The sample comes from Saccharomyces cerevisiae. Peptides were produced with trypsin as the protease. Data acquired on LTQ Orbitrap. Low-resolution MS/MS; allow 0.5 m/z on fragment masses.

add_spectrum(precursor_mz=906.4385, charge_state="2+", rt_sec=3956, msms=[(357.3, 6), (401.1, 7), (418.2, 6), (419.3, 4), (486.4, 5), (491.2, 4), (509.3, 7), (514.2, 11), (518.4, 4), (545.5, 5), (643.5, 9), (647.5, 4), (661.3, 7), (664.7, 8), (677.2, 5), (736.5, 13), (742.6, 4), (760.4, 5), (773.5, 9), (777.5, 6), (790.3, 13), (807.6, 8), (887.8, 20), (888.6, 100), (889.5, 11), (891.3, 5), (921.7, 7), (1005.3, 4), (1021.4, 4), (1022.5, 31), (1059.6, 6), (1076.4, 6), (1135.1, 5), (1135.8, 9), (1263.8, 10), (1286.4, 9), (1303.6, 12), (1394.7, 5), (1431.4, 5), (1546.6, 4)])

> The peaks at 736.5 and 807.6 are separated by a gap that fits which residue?
Observed difference: 71.1. Matching residue: alanine (A). Residue mass: 71.0.

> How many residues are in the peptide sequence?
Residues: 15.

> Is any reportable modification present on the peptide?
Yes, it carries carbamidomethylation on C1 and a heavy SILAC label on K15.

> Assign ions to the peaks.
y9+ 1022.5
y6+ 736.5
b6+ 790.3
b11+ 1303.6
y11+ 1263.8
y10+ 1135.8
b11-NH3+ 1286.4
b6-NH3+ 773.5
y7+ 807.6
y8+ 921.7
y4+ 509.3
b3-NH3+ 401.1
b9+ 1076.4
b9-NH3+ 1059.6
b3+ 418.2
b7+ 891.3
y12+ 1394.7
b5+ 677.2
b13+ 1546.6
b8+ 1005.3

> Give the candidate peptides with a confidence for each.
* C[+57.0215]EQMQITNANIQDLK[+6.0201] (confidence 0.99)